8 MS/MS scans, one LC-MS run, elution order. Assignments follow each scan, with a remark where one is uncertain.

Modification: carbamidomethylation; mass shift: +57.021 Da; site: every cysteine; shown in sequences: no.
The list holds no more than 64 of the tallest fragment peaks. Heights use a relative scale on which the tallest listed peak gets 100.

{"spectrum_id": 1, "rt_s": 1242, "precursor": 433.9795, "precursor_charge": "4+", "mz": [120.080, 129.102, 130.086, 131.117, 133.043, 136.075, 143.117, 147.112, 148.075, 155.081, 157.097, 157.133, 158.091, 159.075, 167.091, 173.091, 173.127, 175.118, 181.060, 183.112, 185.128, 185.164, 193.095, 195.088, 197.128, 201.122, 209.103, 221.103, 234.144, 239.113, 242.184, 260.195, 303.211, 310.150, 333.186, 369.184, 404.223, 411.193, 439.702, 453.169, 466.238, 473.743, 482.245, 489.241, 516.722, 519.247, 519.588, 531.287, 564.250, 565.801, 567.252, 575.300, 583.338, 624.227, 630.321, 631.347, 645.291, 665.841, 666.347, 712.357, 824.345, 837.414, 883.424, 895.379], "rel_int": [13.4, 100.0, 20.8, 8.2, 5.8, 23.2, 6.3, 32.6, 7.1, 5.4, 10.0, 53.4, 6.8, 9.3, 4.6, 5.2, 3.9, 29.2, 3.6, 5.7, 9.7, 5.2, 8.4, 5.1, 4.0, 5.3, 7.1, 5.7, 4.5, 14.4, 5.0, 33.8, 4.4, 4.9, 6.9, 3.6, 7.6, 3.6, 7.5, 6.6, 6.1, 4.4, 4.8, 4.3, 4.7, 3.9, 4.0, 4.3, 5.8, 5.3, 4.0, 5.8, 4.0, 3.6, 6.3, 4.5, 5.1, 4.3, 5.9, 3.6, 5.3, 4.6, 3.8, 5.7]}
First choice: ALGVTHATVGNHEADLK 0.90
Modifications: none
Backbone bonds with an ion: 6 of 16
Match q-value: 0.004
Order not shown by the fragments: A1-L2, G3-V9, G10-N11, E13-D15
Fragment assignments:
| m/z | ion |
|---|---|
| 129.102 | y1-H2O |
| 130.086 | y1-NH3 |
| 147.112 | y1 |
| 157.133 | a2 |
| 185.128 | b2 |
| 242.184 | y2-H2O |
| 260.195 | y2 |
| 310.150 | int(THA) |
| 453.169 | int(HEAD) |
| 575.300 | y5 |
| 712.357 | y6 |
| 883.424 | y8 |

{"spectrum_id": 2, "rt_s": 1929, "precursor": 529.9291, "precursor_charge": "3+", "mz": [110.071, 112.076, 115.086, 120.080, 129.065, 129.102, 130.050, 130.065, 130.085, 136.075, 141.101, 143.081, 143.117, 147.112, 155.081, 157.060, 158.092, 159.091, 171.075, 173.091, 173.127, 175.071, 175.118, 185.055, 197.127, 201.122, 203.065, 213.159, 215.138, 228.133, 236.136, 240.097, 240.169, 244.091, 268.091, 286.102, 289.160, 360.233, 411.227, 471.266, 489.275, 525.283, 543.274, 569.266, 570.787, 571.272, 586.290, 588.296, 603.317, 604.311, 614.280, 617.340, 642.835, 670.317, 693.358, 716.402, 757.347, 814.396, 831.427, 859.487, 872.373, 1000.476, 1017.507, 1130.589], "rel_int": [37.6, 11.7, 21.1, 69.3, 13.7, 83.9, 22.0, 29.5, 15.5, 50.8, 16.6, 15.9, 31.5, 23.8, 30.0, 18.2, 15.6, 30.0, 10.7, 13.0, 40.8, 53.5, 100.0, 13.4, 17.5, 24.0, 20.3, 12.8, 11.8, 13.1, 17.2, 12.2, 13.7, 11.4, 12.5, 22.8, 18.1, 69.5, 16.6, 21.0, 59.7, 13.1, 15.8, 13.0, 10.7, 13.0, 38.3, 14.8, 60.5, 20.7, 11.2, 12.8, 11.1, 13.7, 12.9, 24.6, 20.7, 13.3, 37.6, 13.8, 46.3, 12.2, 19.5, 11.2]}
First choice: none found

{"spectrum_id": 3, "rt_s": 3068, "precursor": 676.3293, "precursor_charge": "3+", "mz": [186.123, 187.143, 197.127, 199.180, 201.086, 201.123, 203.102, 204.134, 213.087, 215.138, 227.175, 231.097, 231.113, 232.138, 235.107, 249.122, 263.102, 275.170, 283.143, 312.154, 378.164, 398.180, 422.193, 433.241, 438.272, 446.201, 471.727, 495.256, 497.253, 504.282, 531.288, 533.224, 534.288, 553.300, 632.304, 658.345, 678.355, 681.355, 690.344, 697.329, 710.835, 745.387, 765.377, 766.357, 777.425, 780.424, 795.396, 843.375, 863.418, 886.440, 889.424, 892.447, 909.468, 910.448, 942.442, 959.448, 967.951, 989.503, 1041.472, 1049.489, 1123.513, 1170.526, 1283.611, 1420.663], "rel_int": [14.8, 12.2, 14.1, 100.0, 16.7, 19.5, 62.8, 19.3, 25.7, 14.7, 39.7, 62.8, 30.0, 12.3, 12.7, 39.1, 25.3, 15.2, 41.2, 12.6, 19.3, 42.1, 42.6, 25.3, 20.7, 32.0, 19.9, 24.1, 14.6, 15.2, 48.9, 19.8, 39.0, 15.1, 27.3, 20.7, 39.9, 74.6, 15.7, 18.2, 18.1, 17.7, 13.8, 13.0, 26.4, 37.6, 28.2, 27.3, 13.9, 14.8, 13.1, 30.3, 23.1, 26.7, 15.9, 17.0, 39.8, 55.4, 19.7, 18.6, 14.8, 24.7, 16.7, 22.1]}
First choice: no peptide assigned

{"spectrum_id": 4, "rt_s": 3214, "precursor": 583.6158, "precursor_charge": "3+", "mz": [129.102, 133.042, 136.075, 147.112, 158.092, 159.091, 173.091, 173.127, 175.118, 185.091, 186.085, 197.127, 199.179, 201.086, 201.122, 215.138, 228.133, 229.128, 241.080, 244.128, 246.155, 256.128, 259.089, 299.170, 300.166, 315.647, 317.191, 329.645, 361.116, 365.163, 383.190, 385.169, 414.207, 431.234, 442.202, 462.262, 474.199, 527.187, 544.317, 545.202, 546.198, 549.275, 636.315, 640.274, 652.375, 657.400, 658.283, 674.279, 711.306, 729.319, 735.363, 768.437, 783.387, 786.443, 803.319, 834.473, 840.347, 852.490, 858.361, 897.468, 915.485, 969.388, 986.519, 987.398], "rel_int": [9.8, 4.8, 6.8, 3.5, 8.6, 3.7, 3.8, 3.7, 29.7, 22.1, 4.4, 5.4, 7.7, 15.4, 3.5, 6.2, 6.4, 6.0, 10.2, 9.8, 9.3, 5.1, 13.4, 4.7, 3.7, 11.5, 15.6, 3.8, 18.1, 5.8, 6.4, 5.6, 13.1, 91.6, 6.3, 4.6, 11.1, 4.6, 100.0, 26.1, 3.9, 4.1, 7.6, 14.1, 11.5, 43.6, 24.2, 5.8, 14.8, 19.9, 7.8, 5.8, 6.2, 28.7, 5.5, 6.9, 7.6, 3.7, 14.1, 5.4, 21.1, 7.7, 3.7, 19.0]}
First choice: no confident match

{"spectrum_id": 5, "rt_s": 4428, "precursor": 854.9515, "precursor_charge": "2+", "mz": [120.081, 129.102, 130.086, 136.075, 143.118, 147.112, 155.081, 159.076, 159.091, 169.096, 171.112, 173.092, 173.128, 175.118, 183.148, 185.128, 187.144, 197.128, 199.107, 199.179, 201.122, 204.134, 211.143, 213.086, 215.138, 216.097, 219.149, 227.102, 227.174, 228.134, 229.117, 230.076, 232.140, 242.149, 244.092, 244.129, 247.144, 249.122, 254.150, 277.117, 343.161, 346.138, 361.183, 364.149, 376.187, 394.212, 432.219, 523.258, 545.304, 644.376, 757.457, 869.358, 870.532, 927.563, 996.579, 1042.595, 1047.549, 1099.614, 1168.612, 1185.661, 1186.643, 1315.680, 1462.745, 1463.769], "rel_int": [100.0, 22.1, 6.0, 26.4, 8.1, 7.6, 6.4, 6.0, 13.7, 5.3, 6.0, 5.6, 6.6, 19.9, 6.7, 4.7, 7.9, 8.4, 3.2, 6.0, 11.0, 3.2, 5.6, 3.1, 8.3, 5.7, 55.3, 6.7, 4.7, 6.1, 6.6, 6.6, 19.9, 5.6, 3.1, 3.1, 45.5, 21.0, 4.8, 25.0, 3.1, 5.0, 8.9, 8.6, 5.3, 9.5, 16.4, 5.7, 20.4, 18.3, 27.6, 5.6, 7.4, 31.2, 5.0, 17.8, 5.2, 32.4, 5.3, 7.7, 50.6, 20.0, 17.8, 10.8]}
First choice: no peptide assigned

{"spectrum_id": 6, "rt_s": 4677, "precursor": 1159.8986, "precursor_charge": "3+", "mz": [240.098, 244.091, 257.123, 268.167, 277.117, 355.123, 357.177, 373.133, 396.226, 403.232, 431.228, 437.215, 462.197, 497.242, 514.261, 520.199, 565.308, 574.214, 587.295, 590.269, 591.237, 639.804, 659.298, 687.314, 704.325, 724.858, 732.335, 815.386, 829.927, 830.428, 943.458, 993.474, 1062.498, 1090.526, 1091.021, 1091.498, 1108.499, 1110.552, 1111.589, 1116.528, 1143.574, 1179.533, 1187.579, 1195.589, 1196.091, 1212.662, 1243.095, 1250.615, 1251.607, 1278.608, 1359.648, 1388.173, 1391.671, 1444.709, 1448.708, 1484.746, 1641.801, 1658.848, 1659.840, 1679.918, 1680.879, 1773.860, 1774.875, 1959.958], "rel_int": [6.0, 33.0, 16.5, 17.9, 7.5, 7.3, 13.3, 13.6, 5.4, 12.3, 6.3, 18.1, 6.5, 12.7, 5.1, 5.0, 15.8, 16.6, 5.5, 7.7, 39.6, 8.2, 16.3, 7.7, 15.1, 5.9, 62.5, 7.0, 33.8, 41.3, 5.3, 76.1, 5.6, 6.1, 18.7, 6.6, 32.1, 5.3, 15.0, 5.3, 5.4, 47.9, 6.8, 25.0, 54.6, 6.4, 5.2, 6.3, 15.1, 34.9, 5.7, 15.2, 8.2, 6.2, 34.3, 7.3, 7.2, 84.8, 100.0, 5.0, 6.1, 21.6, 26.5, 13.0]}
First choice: unassigned

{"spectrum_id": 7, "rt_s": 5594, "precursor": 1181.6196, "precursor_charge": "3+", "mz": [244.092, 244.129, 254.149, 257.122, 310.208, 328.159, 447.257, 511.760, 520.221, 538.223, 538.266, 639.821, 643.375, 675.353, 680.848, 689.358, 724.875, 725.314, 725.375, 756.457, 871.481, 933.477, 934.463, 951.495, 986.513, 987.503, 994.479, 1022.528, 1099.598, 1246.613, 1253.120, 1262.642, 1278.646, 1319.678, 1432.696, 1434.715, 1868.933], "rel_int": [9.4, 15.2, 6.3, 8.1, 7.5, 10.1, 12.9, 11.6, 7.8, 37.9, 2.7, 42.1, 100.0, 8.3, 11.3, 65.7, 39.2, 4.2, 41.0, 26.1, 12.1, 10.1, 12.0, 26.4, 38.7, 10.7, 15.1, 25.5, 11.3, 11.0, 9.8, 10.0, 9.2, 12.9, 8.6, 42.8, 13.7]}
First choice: unknown

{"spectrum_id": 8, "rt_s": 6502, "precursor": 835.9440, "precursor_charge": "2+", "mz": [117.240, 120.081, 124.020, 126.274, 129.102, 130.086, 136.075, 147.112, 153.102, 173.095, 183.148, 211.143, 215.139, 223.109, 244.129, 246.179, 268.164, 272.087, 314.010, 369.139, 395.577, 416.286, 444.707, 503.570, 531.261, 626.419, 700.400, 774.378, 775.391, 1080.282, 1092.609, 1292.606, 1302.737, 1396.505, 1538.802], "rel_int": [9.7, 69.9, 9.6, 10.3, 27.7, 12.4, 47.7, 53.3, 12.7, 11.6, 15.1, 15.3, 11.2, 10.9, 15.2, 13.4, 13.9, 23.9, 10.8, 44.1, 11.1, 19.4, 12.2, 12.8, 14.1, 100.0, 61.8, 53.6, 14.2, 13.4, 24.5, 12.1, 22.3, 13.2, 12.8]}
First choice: no confident match

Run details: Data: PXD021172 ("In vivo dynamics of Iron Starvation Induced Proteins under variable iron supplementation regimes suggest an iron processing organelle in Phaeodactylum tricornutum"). Sampled organism(s): Phaeodactylum tricornutum. Sample details: material: cells. The digesting enzyme was trypsin. Spectra were acquired on Q Exactive Plus.